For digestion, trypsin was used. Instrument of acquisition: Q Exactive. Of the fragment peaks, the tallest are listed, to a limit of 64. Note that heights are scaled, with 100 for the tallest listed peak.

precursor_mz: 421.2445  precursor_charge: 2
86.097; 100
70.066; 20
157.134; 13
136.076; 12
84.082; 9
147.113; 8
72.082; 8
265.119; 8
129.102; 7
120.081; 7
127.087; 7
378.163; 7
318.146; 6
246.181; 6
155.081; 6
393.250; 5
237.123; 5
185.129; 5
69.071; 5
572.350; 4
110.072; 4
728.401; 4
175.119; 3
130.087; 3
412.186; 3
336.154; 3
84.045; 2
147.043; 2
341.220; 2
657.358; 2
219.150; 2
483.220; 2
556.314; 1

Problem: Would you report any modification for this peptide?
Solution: No, there is none to report.

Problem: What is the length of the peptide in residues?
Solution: The peptide is 7 residues long.

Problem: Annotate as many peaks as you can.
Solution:
y1: 147.113
y2: 246.181
y3: 393.250
y4: 556.314
y5: 657.358
y6: 728.401
b2: 185.129
y1-H2O: 129.102
y1-NH3: 130.087
a2: 157.134
internal TY-CO: 237.123
internal TY: 265.119
internal ATY-H2O: 318.146
internal ATY: 336.154
internal TYF: 412.186
V immonium: 72.082
K-NH3 immonium: 84.082
L/I immonium: 86.097
F immonium: 120.081
Y immonium: 136.076

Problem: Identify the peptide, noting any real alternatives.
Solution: IATYFVK
Reliability: firm

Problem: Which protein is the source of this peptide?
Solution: Dicarboxylate transporter 2.1, chloroplastic (DIT2-1, Q9FMF7), residues 197 to 203; it is shared, with other genes numbering 5.

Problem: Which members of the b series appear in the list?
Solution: b2.

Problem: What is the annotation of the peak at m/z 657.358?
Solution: At m/z 657.358: y5, corresponding to the last 5 residues (TYFVK), charge 1+.